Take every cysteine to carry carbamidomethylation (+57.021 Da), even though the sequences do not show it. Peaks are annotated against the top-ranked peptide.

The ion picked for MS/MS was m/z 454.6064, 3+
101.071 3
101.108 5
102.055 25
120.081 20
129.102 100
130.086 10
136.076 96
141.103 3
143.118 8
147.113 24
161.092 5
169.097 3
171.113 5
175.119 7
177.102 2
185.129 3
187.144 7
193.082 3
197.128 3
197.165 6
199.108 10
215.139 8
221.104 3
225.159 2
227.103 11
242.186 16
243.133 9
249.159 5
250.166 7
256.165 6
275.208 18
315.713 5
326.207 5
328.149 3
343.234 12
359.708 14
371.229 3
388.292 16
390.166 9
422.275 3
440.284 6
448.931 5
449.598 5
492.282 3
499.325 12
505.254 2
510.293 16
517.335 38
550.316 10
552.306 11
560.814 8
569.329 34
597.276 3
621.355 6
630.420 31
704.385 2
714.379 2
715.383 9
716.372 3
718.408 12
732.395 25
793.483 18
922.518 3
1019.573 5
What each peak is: 147.113 = y1 +K, 275.208 = y2 +K, 388.292 = y3 +L, 517.335 = y4 +E, 630.420 = y5 +L, 315.713 = y5++, 793.483 = y6 +Y, 922.518 = y7 +E, 1019.573 = y8 +P, 510.293 = y8++, 560.814 = y9++ +T, 242.186 = b2 +KL, 343.234 = b3 +T, 440.284 = b4 +P, 569.329 = b5 +E, 732.395 = b6 +Y, 129.102 = y1-H2O, 130.086 = y1-NH3, 499.325 = y4-H2O, 250.166 = y4-H2O++, 225.159 = b2-NH3, 326.207 = b3-NH3, 422.275 = b4-H2O, 552.306 = b5-NH3, 714.379 = b6-H2O, 101.108 = a1, 448.931 = p-NH3+++, 171.113 = internal-TP-CO, 187.144 = internal-LT-CO, 197.128 = internal-LT-H2O, 199.108 = internal-TP, 215.139 = internal-LT, 227.103 = internal-PE, 243.133 = internal-LE, 328.149 = internal-TPE, 371.229 = internal-ELK, 390.166 = internal-PEY, 102.055 = E immonium, 136.076 = Y immonium
Top hit: KLTPEYLELKK
Assignment confidence: near certain, 99%
Also possible: none
PTMs: none; Chemical formula: C64H108N14O18; Calculated mass: 1360.7966 Da; Error: +0.6 ppm; Explained intensity: 81%; Bonds covered: 9 of 10; Species: Homo sapiens

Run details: Sample: Homo sapiens. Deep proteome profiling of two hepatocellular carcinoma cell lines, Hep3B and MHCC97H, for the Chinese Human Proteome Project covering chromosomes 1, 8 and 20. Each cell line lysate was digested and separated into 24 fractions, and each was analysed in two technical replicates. Spectra were acquired by HCD fragmentation.